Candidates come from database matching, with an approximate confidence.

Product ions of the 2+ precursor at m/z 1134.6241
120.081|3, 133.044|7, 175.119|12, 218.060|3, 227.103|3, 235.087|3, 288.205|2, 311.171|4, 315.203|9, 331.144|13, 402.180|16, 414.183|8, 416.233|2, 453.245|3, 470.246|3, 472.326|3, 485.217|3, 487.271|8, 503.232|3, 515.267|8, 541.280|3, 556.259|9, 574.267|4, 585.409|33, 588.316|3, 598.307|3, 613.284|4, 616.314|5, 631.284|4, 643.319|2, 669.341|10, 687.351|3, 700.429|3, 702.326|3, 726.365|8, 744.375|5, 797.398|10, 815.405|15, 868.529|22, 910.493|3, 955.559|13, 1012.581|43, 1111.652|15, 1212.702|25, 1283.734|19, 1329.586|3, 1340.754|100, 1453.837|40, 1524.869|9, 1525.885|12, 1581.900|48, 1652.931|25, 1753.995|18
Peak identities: 175.119 = y1 | 288.205 = y2 | 472.326 = y4 | 585.409 = y5 | 700.429 = y6 | 868.529 = y8 | 955.559 = y9 | 1012.581 = y10 | 1111.652 = y11 | 1212.702 = y12 | 1283.734 = y13 | 1340.754 = y14 | 1453.837 = y15 | 1524.869 = y16 | 1581.900 = y17 | 1652.931 = y18 | 1753.995 = y19 | 402.180 = b4 | 515.267 = b5 | 616.314 = b6 | 687.351 = b7 | 744.375 = b8 | 815.405 = b9 | 598.307 = b6-H2O | 669.341 = b7-H2O | 726.365 = b8-H2O | 797.398 = b9-H2O | 910.493 = b10-H2O | 487.271 = a5 | 588.316 = a6 | 218.060 = C[Carbamidomethyl]G internal | 331.144 = LC[Carbamidomethyl]G internal | 133.044 = imm. C(cam) | 1525.885 = y16 isotope
Call: ALC[Carbamidomethyl]GLTAGAIGATVGSPADLALIR
Reliability: 99%
Alternative assignments: n/a
Mods: carbamidomethylation on C3
Molecular formula: C98H170N28O31S
Error: +1.3 ppm
Explained intensity: 88%
Cleavages seen: 18 of 23
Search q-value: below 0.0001
Protein: Oxoglutarate/malate translocator (ACI36, A0A3Q7E7D4)
Residues: 108-131
Precursor neutral mass: 2267.234 Da
Order taken from the database: A1-G4, P17-A18, A21-L22

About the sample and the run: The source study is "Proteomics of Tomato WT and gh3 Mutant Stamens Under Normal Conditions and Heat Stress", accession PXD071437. organism=Solanum lycopersicum. Recorded for this sample: strain: Micro-Tom; material: stamens from 10 mm floral buds. Protein cleavage by trypsin. The peptides were measured on Q Exactive.